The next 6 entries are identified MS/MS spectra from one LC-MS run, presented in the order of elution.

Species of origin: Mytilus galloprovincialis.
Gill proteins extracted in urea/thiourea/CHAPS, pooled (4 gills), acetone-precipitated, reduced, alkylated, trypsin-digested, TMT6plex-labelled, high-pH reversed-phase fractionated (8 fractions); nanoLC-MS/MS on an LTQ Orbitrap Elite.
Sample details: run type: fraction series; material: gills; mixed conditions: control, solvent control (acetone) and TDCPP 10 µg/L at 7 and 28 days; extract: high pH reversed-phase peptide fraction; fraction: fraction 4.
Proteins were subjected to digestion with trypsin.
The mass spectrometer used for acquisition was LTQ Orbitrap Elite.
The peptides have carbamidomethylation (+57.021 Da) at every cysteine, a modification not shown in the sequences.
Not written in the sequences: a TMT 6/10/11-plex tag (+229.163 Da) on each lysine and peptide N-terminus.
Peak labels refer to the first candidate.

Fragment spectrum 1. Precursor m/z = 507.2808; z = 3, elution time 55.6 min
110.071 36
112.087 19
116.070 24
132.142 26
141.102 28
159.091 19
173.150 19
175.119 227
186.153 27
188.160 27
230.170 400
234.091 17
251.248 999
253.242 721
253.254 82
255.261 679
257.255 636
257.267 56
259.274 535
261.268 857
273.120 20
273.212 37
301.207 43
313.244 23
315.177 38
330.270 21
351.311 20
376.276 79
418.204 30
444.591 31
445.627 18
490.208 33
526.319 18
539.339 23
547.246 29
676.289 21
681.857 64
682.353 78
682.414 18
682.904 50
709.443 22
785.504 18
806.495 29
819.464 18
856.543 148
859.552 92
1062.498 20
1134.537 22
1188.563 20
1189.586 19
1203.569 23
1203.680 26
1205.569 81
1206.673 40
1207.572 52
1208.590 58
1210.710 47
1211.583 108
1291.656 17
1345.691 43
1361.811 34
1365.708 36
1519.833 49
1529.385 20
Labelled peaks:
112.087	Imm-R-NH3
159.091	Imm-W
175.119	y1
230.170	intact tag
273.120	y2-NH3
273.212	a1
301.207	b1
418.204	y3
547.246	y4
676.289	y5
1519.833	prec
First choice: AWKEEQDR
Match confidence: 90%

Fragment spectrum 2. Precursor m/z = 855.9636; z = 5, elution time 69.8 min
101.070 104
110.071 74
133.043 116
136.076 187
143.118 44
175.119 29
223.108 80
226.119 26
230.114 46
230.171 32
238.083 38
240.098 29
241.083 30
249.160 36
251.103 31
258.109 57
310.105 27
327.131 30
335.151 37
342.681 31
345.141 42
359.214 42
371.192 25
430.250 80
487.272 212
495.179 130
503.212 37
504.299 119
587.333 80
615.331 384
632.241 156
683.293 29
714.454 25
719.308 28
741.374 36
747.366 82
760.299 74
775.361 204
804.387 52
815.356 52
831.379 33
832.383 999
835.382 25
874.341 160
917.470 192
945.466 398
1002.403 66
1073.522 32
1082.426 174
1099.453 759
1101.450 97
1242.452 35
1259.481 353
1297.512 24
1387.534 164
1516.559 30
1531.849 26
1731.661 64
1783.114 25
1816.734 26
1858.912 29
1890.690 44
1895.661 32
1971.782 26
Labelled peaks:
101.070	Imm-Q
110.071	Imm-H
133.043	Imm-C(cam)
136.076	Imm-Y
175.119	y1
223.108	SY-CO internal
226.119	PQ internal
230.114	QE-CO internal
230.171	intact tag
240.098	QE-H2O internal
251.103	SY internal
258.109	QE internal
327.131	QES-H2O internal
335.151	y2
345.141	QES internal
359.214	b1
371.192	IQE internal
430.250	b2
487.272	b3
495.179	y3
587.333	a4
615.331	b4
632.241	y4
747.366	a5
760.299	y5
775.361	b5
804.387	a6
815.356	b6-NH3
832.383	b6
874.341	y6
917.470	a7
945.466	b7
1002.403	y7
1073.522	b8
1082.426	y8-NH3
1099.453	y8
1242.452	y9-NH3
1259.481	y9
1387.534	y10
1731.661	y13
First choice: EAGQCGIQESYLTCAHVNHCTNEQCPQNQHCCR
Match confidence: 99%

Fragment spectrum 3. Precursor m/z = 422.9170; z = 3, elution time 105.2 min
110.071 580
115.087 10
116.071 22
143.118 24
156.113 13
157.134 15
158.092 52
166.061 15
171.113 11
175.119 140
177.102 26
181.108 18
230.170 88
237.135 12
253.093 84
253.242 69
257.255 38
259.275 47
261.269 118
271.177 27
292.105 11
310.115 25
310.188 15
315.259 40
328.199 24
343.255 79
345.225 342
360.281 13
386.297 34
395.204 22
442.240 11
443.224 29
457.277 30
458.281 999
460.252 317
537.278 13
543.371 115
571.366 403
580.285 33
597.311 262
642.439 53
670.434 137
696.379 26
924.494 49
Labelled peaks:
110.071	Imm-H
143.118	GL-CO internal
158.092	y1-NH3
171.113	GL internal
175.119	y1
230.170	intact tag
237.135	VH internal
253.093	HD internal
271.177	y2-NH3
310.115	HDG internal
315.259	a1
328.199	y3-NH3
343.255	b1
345.225	y3
442.240	y4-H2O
443.224	y4-NH3
458.281	b2
460.252	y4
543.371	a3
571.366	b3
580.285	y5-NH3
597.311	y5
642.439	a4
670.434	b4
696.379	y6
924.494	y8
First choice: IDLVHDGLR
Match confidence: 99%

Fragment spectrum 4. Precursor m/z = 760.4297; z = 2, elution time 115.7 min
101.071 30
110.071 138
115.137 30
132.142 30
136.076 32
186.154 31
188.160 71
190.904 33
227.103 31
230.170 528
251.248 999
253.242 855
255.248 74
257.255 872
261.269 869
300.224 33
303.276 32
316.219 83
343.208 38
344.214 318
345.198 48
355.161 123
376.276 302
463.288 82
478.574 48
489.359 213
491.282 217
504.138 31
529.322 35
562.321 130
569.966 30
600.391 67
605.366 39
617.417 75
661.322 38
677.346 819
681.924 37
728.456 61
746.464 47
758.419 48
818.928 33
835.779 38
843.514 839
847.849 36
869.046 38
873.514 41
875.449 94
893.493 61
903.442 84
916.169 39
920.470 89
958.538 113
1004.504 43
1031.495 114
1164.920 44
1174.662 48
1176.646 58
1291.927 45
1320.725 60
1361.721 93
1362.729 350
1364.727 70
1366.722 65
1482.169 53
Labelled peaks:
101.071	Imm-Q
230.170	intact tag
316.219	a1
344.214	b1
355.161	PEQ internal
376.276	y1
463.288	a2
489.359	y2
491.282	b2
562.321	b3
600.391	y3-NH3
617.417	y3
677.346	b4
728.456	y4-H2O
746.464	y4
843.514	y5
875.449	a6
903.442	b6
958.538	y6
1031.495	b7
1176.646	y8
First choice: NFADPEQLK
Match confidence: 99%

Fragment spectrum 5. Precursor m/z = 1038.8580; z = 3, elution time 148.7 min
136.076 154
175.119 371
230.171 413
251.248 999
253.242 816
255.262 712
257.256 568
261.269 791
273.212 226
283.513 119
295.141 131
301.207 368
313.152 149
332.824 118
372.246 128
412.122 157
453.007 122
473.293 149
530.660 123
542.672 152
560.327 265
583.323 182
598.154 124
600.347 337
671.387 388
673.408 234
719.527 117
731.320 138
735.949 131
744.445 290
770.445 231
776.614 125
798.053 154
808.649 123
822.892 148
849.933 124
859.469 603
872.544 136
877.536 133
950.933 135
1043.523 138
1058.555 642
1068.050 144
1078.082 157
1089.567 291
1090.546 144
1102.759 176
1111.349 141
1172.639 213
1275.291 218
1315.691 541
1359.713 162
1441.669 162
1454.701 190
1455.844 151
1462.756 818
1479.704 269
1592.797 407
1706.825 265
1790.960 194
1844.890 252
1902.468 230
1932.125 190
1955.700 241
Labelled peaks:
136.076	Imm-Y
175.119	y1
230.171	intact tag
273.212	a1
295.141	PTN-H2O internal
301.207	b1
313.152	PTN internal
372.246	b2
473.293	b3
560.327	b4
583.323	y5-NH3
600.347	y5
671.387	y6
673.408	b5
744.445	b6
770.445	y7
859.469	b7
1058.555	y10
1089.567	b9
1315.691	y13
1462.756	y14
1706.825	y16
1844.890	y17-H2O
First choice: AATSLADTEYRDEFGSLSSNVAPTNLR
Match confidence: 99%

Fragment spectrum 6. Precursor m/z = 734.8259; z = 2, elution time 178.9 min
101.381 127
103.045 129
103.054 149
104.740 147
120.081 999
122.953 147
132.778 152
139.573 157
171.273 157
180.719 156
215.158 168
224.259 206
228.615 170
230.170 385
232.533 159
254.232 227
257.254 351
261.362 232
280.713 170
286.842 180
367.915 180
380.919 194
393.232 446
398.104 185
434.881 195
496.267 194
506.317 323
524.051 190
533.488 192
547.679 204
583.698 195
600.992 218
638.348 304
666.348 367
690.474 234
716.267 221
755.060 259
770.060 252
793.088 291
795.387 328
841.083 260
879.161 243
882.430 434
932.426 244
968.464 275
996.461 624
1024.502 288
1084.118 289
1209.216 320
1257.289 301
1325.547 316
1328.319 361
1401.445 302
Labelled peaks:
120.081	Imm-F
230.170	intact tag
393.232	b1
506.317	b2
638.348	a3
666.348	b3
795.387	b4
882.430	b5
968.464	a6
996.461	b6
First choice: YICESNFCF
Match confidence: 98%